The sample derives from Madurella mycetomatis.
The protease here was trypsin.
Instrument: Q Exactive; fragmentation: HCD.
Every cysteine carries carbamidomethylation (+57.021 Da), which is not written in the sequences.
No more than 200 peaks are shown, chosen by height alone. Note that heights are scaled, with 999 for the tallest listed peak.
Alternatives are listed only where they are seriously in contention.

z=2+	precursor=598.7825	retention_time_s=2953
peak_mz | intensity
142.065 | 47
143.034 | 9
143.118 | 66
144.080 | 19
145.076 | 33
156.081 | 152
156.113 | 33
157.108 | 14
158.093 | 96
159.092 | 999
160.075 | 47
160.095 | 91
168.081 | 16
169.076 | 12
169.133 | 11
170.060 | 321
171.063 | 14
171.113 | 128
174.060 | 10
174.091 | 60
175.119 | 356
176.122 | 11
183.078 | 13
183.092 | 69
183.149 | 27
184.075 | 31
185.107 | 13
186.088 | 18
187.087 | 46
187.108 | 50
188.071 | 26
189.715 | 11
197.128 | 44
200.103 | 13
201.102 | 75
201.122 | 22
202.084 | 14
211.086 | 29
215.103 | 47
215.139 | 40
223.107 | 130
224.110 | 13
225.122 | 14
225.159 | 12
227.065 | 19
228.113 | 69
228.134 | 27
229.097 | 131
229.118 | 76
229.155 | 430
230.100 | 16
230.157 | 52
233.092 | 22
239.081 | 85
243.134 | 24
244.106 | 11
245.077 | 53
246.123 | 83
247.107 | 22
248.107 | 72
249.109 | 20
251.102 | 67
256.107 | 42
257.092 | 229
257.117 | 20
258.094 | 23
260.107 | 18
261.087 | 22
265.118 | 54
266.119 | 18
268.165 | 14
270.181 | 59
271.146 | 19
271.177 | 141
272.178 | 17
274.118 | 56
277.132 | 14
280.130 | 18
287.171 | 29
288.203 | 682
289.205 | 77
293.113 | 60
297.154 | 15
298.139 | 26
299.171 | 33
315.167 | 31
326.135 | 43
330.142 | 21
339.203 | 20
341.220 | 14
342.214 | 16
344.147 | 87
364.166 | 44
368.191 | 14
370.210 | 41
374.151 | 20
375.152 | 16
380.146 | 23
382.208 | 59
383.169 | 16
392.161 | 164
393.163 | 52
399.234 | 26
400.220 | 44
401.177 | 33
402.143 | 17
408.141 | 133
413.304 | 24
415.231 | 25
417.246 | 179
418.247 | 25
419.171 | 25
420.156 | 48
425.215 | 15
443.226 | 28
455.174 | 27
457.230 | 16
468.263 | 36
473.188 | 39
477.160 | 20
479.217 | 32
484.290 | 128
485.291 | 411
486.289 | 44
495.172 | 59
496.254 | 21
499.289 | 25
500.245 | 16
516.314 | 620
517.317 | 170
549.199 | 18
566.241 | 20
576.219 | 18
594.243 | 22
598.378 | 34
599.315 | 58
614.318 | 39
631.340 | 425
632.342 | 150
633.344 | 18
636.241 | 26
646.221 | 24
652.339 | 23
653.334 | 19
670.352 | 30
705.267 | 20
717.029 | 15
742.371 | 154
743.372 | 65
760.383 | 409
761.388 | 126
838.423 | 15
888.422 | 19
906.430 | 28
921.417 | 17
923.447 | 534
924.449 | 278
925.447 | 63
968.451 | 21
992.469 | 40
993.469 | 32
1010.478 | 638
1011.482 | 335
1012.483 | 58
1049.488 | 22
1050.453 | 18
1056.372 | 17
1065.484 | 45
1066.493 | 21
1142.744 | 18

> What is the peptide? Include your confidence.
WSYEDVEIR, probability 0.99

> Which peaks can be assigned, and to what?
y1-H2O+ at 157.11, y1-NH3+ at 158.09, imm(W) at 159.09, imm(W) isotope at 160.10, y1+ at 175.12, y1+ isotope at 176.12, int(DV-CO) at 187.11, int(VE-CO) at 201.12, int(DV) at 215.10, int(EI-CO) at 215.14, int(SY-CO) at 223.11, int(SY-CO) isotope at 224.11, int(EI-H2O) at 225.12, int(ED-H2O) at 227.07, int(VE) at 229.12, int(SY-H2O) at 233.09, int(EI) at 243.13, int(ED) at 245.08, a2+ at 246.12, int(SY) at 251.10, b2-H2O+ at 256.11, int(YE-CO) at 265.12, int(YE-CO) isotope at 266.12, y2-NH3+ at 271.18, y2-NH3+ isotope at 272.18, b2+ at 274.12, y2+ at 288.20, y2+ isotope at 289.21, int(YE) at 293.11, int(EDV-H2O) at 326.14, int(EDV) at 344.15, int(SYE) at 380.15, y3-H2O+ at 399.23, y3-NH3+ at 400.22, int(YED) at 408.14, y3+ at 417.25, y3+ isotope at 418.25, b3-H2O+ at 419.17, int(DVEI) at 457.23, int(EDVE) at 473.19, int(SYED) at 495.17, y4-NH3+ at 499.29, y4+ at 516.31, y4+ isotope at 517.32, y5-NH3+ at 614.32, y5+ at 631.34, y5+ isotope at 632.34, y5+ 2nd isotope at 633.34, y6-H2O+ at 742.37, y6-H2O+ isotope at 743.37, y6+ at 760.38, y6+ isotope at 761.39, y7+ at 923.45, y7+ isotope at 924.45, y7+ 2nd isotope at 925.45, y8-H2O+ at 992.47, y8-H2O+ isotope at 993.47, y8+ at 1010.48, y8+ isotope at 1011.48, y8+ 2nd isotope at 1012.48

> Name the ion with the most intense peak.
m/z 159.092 = imm(W); the immonium ion of tryptophan.

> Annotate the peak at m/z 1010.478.
m/z 1010.478: y8+, the last 8 residues (SYEDVEIR), charge 1+.

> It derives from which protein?
Small ribosomal subunit protein uS7 domain-containing protein (MMYC01_202286, A0A175W8X0), residues 33 to 41.

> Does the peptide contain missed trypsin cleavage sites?
No missed cleavages.